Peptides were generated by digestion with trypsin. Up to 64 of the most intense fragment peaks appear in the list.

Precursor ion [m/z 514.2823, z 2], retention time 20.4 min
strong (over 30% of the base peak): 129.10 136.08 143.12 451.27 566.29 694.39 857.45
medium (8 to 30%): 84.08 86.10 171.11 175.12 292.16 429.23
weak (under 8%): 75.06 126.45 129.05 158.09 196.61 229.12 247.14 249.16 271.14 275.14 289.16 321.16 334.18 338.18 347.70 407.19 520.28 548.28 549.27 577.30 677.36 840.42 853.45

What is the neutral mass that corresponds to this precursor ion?
Mass (neutral) 1026.550 Da, computed as (m/z − 1.00728) × 2.

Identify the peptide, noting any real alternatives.
#1 GIYKDLYR (confident, 99%)

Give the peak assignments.
84.08: immonium K-NH3, 86.10: immonium L/I, 136.08: immonium Y, 143.12: a2, 158.09: y1-NH3, 171.11: b2, 175.12: y1, 229.12: DL internal, 275.14: y4-NH3++, 289.16: b5++, 292.16: YK internal, 321.16: y2-NH3, 334.18: b3, 338.18: y2, 347.70: y5++, 407.19: YKD internal, 429.23: y6++, 451.27: y3, 520.28: IYKD internal, 548.28: y4-H2O, 549.27: y4-NH3, 566.29: y4, 577.30: b5, 677.36: y5-NH3, 694.39: y5, 840.42: y6-NH3, 853.45: b7, 857.45: y6

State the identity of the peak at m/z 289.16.
m/z 289.16 represents b5++, namely the first 5 residues (GIYKD), charge 2+.

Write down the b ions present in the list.
b2, b3, b5 and b7.

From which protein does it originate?
Glycogen debranching enzyme (SMACR_01428, A0A8S8ZXT7), residues 1375 to 1382.

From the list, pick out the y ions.
y1, y2, y3, y4, y5 and y6.